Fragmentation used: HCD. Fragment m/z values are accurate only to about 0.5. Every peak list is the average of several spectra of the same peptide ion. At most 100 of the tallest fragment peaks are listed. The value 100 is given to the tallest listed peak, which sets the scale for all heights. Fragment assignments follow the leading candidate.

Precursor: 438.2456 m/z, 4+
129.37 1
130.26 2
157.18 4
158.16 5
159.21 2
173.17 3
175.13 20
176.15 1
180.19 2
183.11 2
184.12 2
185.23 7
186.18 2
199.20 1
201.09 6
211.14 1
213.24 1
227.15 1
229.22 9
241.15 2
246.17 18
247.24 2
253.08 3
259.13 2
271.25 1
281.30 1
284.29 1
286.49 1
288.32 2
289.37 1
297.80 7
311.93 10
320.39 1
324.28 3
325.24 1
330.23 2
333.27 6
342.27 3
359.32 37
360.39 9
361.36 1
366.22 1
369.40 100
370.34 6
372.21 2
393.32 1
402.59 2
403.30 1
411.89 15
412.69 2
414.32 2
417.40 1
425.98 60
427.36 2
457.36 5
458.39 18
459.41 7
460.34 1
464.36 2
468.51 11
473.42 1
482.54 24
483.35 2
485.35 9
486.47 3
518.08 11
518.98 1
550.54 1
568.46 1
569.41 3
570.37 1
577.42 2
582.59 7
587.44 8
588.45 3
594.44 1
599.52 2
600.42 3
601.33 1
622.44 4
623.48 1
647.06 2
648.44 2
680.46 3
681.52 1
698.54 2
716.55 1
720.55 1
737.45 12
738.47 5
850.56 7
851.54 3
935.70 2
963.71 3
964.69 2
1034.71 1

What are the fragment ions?
y1-H2O (157.18), y1-NH3 (158.16), y1 (175.13), y2-NH3 (229.22), y2 (246.17), b5++ (311.93), y3-NH3 (342.27), y3 (359.32), y3 M+1 (360.39), b6++ (369.40), b3 (372.21), b7++ (425.98), a4 (457.36), y4 (458.39), y4 M+1 (459.41), b8++ (482.54), b4 (485.35), b4 M+1 (486.47), b9++ (518.08), y5-H2O (569.41), y5-H2O M+1 (570.37), b10++ (582.59), y5 (587.44), y5 M+1 (588.45), b5 (622.44), b5 M+1 (623.48), b11++ (647.06), b6 (737.45), b6 M+1 (738.47), b7 (850.56), b7 M+1 (851.54), b8 (963.71), b8 M+1 (964.69)

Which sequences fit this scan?
#1 RSQLHDLLAEEVLAR	secure, 99%

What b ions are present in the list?
b3, b4, b5, b6, b7, b8, b9, b10 and b11.

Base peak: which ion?
You are looking at b6++ at m/z 369.40, which corresponds to the first 6 residues (RSQLHD), charge 2+.